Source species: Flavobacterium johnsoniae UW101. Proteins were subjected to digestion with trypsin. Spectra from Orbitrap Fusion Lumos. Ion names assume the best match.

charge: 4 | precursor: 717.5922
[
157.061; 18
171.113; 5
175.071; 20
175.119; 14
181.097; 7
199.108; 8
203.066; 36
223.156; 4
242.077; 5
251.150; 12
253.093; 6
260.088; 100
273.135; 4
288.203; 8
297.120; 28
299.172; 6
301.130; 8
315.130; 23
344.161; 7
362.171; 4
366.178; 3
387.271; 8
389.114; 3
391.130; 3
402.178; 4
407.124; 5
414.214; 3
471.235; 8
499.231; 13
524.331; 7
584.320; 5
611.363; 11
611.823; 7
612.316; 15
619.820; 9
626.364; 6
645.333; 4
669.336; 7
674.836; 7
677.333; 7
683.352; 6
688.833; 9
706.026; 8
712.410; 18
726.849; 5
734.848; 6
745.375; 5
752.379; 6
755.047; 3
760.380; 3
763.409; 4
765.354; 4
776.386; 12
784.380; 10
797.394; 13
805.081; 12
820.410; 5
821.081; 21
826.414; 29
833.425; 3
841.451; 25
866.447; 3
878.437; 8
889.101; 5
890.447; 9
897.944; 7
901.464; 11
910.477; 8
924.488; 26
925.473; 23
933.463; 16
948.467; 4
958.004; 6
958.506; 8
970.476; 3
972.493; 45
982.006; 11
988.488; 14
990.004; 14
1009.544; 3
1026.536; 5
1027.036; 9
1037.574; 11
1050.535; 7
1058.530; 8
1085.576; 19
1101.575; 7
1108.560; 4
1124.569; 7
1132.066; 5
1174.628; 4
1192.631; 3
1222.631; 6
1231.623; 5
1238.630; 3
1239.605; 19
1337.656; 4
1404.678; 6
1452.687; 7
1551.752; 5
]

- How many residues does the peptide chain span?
  The peptide is 25 residues long.

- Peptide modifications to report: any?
  Yes, the peptide carries oxidation on M4.

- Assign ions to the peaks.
  y1 +R (175.12) | y2 +I (288.20) | y3 +V (387.27) | y4 +H (524.33) | y5 +S (611.36) | y6 +T (712.41) | y7 +E (841.45) | y8 +M (972.49) | y9 +L (1085.58) | y10 +H (1222.63) | y10++ (611.82) | y11 +D (1337.66) | y11++ (669.34) | y12 +D (1452.69) | y12++ (726.85) | y13 +V (1551.75) | y13++ (776.39) | y16++ +ANI (925.47) | y17++ +L (982.01) | y18++ +H (1050.54) | y19++ +Y (1132.07) | y19+++ (755.05) | y21+++ +PT (821.08) | y23+++ +GM(ox) (889.10) | b2 +SD (203.07) | b3 +G (260.09) | b4 +M(ox) (407.12) | b3-H2O (242.08) | b4-H2O (389.11) | a2 (175.07) | internal-PT-CO (171.11) | internal-PT-H2O (181.10) | internal-PT (199.11) | internal-HL-CO (223.16) | internal-HL (251.15) | internal-DH (253.09) | internal-YH-CO (273.14) | internal-LAN (299.17) | internal-YH (301.13) | internal-PTY-H2O (344.16) | internal-PTY (362.17) | internal-DHL (366.18) | internal-TYH (402.18) | internal-YHL (414.21) | internal-PTYH (499.23) | internal-PTYHL (612.32) | internal-PTYHLA (683.35)

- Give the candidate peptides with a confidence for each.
  SDGM(ox)PTYHLANIVDDHLMETSHVIR (95%)

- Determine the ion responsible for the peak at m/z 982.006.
  mz=982.006; ion=y17++; description=the last 17 residues (LANIVDDHLMETSHVIR), charge 2+

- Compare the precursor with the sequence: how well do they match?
  Calculation gives m/z 717.5917, hence an error of +0.7 ppm.

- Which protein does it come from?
  Glutamate--tRNA ligase (gltX, A5FL73), residues 197 to 221.